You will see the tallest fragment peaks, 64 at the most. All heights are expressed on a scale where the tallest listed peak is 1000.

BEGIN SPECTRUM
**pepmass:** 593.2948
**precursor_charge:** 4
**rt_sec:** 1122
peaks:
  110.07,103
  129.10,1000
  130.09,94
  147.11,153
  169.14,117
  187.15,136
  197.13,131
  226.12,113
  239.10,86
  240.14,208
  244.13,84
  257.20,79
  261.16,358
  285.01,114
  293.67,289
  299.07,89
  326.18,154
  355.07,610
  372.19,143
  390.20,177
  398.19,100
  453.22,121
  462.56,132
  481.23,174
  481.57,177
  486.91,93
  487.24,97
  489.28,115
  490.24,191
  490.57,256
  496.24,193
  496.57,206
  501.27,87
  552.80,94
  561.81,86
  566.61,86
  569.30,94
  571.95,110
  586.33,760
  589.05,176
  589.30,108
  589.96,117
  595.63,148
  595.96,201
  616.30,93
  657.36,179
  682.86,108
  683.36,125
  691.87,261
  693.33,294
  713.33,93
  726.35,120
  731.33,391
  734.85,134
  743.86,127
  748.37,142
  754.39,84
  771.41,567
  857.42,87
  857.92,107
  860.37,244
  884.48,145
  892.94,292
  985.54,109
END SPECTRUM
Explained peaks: [(110.07, "immonium H"), (129.10, "b2++"), (130.09, "y1-NH3"), (147.11, "y1"), (169.14, "internal PV-CO"), (197.13, "internal PV"), (244.13, "y2-NH3"), (257.20, "b2"), (261.16, "y2"), (293.67, "y5++"), (326.18, "internal PVE"), (372.19, "y3-H2O"), (390.20, "y3"), (398.19, "internal PYH"), (462.56, "b11+++"), (496.24, "b12+++"), (496.57, "b12+++ iso1"), (501.27, "b4"), (552.80, "y10-H2O++"), (561.81, "y10++"), (569.30, "y5-NH3"), (571.95, "b14+++"), (586.33, "y5"), (589.05, "prec-NH3++++"), (589.30, "prec-NH3++++ iso1"), (595.63, "b15+++"), (595.96, "b15+++ iso1"), (616.30, "b5"), (657.36, "y6"), (682.86, "y12-H2O++"), (683.36, "y12-NH3++"), (691.87, "y12++"), (693.33, "b11++"), (731.33, "b6"), (734.85, "b12-H2O++"), (743.86, "b12++"), (754.39, "y7-NH3"), (771.41, "y7"), (857.42, "b14++"), (857.92, "b14++ iso1"), (860.37, "b7"), (892.94, "b15++"), (985.54, "y9")]
Interpretation: KKEDDDEKPYHTINAPVENK [99%]
Modifications: none; Chemical formula: C102H160N28O37; Calculated mass: 2369.1499 Da; Precursor mass error: +0.1 ppm; Share of listed intensity explained: 72%; From protein: Ribosome biogenesis protein NOP53 (CG1785, Q9W3C2); Position in protein: 293-312; Organism: Drosophila melanogaster; Neutral mass: 2369.150 Da

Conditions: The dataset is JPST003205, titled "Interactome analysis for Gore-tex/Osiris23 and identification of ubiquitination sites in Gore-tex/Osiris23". The sample comes from Drosophila melanogaster. The study asks how the ER protein Gore-tex/Osiris23 (Gox) drives nanopore formation in Drosophila olfactory hair cuticle through ER-phagy and endocytosis. Affinity purification mass spectrometry of tagged Gox expressed in S2 cells was used to find interacting proteins, and a PTM analysis mapped Gox ubiquitination sites. Proteins were subjected to digestion with trypsin.